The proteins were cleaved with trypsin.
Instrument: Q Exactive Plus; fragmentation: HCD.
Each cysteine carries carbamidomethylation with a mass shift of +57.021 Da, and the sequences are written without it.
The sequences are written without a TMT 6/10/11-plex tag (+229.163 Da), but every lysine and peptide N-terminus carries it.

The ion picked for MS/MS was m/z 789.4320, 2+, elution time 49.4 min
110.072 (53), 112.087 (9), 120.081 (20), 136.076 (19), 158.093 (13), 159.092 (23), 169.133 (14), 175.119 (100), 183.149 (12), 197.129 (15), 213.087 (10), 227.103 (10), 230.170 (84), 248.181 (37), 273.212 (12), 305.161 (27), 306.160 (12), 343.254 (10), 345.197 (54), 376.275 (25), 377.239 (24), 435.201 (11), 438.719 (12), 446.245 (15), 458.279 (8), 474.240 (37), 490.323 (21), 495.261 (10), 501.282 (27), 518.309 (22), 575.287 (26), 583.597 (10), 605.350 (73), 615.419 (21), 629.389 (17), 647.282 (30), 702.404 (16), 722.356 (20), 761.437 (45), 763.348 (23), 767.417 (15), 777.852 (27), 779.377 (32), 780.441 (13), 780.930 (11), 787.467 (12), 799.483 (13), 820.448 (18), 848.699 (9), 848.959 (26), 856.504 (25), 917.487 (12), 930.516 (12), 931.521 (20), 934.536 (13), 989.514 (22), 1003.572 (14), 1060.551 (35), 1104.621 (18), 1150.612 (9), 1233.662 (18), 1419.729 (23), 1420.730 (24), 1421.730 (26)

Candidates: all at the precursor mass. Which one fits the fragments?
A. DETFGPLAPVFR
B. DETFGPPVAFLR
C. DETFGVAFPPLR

A = DETFGPLAPVFR. b and y ions matched in the spectrum: 14 for A, 11 for B and 12 for C.

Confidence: confident, 99%
Annotation: immonium R-NH3 (112.087), immonium F (120.081), y1-NH3 (158.093), y1 (175.119), tag ion (230.170), y2-NH3 (305.161), b1 (345.197), a2 (446.245), b2 (474.240), y4-NH3 (501.282), y4 (518.309), b3 (575.287), b4 (722.356), b5 (779.377), y7 (799.483), y8 (856.504), b7 (989.514), y9 (1003.572), b8 (1060.551), y10 (1104.621), y11 (1233.662)